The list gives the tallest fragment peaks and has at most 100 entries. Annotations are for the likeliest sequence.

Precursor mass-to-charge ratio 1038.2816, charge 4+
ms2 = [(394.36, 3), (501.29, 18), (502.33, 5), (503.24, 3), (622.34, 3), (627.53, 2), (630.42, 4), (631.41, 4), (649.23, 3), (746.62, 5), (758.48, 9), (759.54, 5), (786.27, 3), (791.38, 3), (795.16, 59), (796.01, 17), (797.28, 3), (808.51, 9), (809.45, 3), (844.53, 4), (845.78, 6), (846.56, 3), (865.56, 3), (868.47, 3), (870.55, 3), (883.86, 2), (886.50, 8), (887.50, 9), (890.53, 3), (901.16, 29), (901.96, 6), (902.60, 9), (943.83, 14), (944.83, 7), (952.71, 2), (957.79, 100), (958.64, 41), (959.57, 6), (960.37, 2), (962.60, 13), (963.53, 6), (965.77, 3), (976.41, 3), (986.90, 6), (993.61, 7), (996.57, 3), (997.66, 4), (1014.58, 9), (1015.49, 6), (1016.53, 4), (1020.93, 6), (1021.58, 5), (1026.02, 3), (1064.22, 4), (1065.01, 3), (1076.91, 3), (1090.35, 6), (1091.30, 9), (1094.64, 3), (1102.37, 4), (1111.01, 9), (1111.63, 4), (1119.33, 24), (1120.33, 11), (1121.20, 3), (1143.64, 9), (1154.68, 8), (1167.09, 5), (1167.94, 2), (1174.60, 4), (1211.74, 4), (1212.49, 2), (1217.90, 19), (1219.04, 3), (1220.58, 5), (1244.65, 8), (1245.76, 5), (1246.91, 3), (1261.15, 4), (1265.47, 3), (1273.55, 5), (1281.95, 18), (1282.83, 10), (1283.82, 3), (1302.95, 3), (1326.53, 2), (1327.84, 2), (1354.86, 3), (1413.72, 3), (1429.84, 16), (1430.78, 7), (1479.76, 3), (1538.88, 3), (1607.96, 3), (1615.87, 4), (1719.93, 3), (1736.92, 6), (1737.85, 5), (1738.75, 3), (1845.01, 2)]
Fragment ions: y5 (501.29) | y6 (630.42) | y7 (758.48) | y8 (886.50) | y9 (1014.58) | y10 (1143.64) | y11 (1244.65) | y13 (1429.84) | y14 (1615.87) | y20++ (1119.33) | y23++ (1281.95) | b8 (962.60) | b13++ (795.16) | b14++ (844.53) | b15++ (901.16) | b16++ (957.79) | b19++ (1090.35) | y8-H2O (868.47) | y9-H2O (996.57) | y24-H2O+++ or y24-NH3+++ (887.50) | y7 isotope (759.54) | b8 isotope (963.53) | y9 isotope (1015.49) | y11 isotope (1245.76) | y13 isotope (1430.78)
Plausible peptides:
- YRAEELAEERILDVLIPPAKNNWGQTEQQQEPSAAR, 99%
Modified residues: none
Calculated monoisotopic mass: 4149.0879 Da
Intensity explained: 50%
Backbone bonds with an ion: 15 of 35
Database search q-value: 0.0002
Measured neutral mass: 4149.097 Da
Order not shown by the fragments: Y1-E8, E9-D13, P17-A19, K20-N22, G24-Q25, P32-R36

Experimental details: Digested with trypsin. The mass spectrometer used was LTQ Orbitrap Elite, with CID as the fragmentation method. Fragment tolerance: 0.5 m/z.